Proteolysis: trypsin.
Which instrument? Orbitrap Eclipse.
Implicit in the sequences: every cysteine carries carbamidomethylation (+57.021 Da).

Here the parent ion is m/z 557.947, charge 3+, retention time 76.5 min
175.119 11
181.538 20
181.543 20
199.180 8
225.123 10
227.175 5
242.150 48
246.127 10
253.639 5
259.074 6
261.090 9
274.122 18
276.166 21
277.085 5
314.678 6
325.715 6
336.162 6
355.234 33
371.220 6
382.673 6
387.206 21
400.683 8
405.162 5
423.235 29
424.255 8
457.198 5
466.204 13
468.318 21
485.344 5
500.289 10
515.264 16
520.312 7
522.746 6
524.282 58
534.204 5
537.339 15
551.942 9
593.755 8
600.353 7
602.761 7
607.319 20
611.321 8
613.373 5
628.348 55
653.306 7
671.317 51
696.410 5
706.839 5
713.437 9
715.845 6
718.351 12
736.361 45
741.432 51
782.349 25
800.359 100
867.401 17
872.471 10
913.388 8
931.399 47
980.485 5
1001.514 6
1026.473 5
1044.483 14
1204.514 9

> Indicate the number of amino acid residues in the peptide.
Its length is 13 residues.

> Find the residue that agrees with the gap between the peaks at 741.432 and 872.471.
That is a gap of 131.039, so it matches methionine (M) (residue mass 131.040).

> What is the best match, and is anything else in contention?
IQLLCLMEM[Oxidation]TFTR [0.99]

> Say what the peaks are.
800.359 y6, 524.282 y4, 628.348 b5, 741.432 b6, 671.317 y5, 242.150 b2, 931.399 y7, 736.361 y6-CH4SO, 355.234 b3, 423.235 y3, 782.349 y6-H2O, 276.166 y2, 468.318 b4, 387.206 int(LLC), 607.319 y5-CH4SO, 274.122 int(LC), 867.401 y7-CH4SO, 515.264 int(QLLC), 1044.483 y8, 466.204 y7++, 175.119 y1, 872.471 b7, 246.127 int(LC-CO), 500.289 int(LLCL), 225.123 b2-NH3, 713.437 a6, 551.942 precursor-H2O+++, 261.090 int(ME), 1204.514 y9, 913.388 y7-H2O, 593.755 y9-H2O++, 400.683 y6++, 199.180 int(LL-CO), 611.321 b5-NH3, 602.761 y9++, 600.353 a5, 653.306 y5-H2O, 522.746 y8++, 259.074 int(EM[Oxidation]-H2O), 1001.514 b8, 336.162 y5++, 715.845 y11++, 457.198 y7-H2O++, 277.085 int(EM[Oxidation]), 227.175 int(LL), 534.204 int(CLME), 405.162 int(CLM), 253.639 y4-H2O++, 1026.473 y8-H2O, 980.485 y8-CH4SO, 706.839 y11-H2O++

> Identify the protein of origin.
26S proteasome non-ATPase regulatory subunit 13 (PSMD13, Q9UNM6), residues 272 to 284.

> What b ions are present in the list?
b2, b3, b4, b5, b6, b7 and b8.

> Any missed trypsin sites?
None present.

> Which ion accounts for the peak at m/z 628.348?
The annotation at m/z 628.348 is b5, which stands for the first 5 residues (IQLLC), charge 1+.